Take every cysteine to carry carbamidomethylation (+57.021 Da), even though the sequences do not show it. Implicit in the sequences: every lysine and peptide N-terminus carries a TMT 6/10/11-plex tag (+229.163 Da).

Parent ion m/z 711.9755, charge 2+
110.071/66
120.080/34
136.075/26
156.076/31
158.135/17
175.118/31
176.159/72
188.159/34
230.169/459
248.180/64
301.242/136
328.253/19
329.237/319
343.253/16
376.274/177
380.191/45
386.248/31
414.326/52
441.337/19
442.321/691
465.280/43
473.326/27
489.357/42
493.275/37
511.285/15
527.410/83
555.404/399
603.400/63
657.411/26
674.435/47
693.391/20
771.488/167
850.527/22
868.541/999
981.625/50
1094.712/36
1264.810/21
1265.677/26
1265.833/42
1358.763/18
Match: VLIPPANIK [99%]
Modified residues: only the fixed ones
Molecular formula: C62[13C]8H121N13[15N]2O15
Theoretical neutral mass: 1421.9376 Da
Precursor mass error: -0.8 ppm
Share of listed intensity explained: 85%
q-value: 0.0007
Precursor neutral mass: 1421.936 Da
Labelled peaks: 230.169 intact tag, 301.242 a1, 329.237 b1, 376.274 y1, 380.191 int PPAN, 386.248 y5 2+, 414.326 a2, 442.321 b2, 489.357 y2, 493.275 int PPANI, 527.410 a3, 555.404 b3, 603.400 y3, 657.411 y4-NH3, 674.435 y4, 771.488 y5, 868.541 y6, 981.625 y7, 1094.712 y8

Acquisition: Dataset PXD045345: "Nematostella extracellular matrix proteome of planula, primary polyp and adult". Sample species: Nematostella vectensis. Sample conditions: material: decellularized mesoglea (extracellular matrix). The protein sample was treated with trypsin for digestion. These spectra were measured on Q Exactive.